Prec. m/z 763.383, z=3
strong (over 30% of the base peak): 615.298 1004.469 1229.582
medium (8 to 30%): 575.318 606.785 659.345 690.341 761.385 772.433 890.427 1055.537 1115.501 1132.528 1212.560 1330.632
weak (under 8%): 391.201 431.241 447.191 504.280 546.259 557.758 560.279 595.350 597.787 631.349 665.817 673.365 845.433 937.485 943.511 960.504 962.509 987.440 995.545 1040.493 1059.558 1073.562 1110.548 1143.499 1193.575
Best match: IM(ox)AVEVLWTPQNEADALSER
How sure: 99%
Formula: C99H158N26O34S
Theoretical neutral mass: 2287.1154 Da
Share of listed intensity explained: 82%
Bond coverage: 13 of 19
Fragment matches: 1229.582 -> y11, 1004.469 -> y9, 615.298 -> y11++, 761.385 -> y7, 575.318 -> y5, 659.345 -> b6, 1132.528 -> y10, 1330.632 -> y12, 890.427 -> y8, 1115.501 -> y10-NH3, 772.433 -> b7, 606.785 -> y11-NH3++, 1212.560 -> y11-NH3, 690.341 -> y6, 665.817 -> y12++, 560.279 -> b5, 391.201 -> y3, 987.440 -> y9-NH3, 631.349 -> a6, 1059.558 -> b9, 557.758 -> y10-H2O++, 504.280 -> y4, 447.191 -> internal M(ox)AVE, 595.350 -> b6-CH4SO

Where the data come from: Taxonomy: Arabidopsis thaliana. Sample conditions: strain: Col-0; time: 2.5 weeks growth; medium: soil, 16 hour photoperiod. Digestion protease: trypsin. Analysis was carried out on Q Exactive.